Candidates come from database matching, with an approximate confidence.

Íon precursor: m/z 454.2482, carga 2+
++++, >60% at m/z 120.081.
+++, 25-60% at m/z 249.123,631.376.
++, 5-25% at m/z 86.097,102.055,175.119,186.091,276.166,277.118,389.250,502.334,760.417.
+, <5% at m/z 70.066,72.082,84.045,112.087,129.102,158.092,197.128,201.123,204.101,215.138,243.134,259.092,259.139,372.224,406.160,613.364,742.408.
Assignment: FEEILTR (confidence 99%)
PTMs: none
Calculated monoisotopic mass: 906.4811 Da
Mass error: +0.8 ppm
Explained intensity: 95%
Bond coverage: 6 of 6
Peak assignments: y1+ = 175.12, y2+ = 276.17, y3+ = 389.25, y4+ = 502.33, y5+ = 631.38, y6+ = 760.42, b2+ = 277.12, b3+ = 406.16, y1-NH3+ = 158.09, y2-NH3+ = 259.14, y3-NH3+ = 372.22, y5-H2O+ = 613.36, y6-H2O+ = 742.41, a2+ = 249.12, internal LT-H2O = 197.13, internal LT = 215.14, internal EI = 243.13, internal EE = 259.09, imm. E-H2O = 84.05, imm. L/I = 86.10, imm. E = 102.06, imm. R-NH3 = 112.09, imm. F = 120.08

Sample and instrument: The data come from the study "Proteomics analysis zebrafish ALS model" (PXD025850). In terms of species, the sample is from Danio rerio. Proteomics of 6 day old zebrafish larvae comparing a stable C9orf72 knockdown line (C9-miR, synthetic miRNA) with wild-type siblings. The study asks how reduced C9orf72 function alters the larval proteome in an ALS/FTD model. Experimental condition: material: whole larvae; time: 6 days post fertilization. The proteins underwent trypsin digestion. What were the spectra measured on? Q Exactive.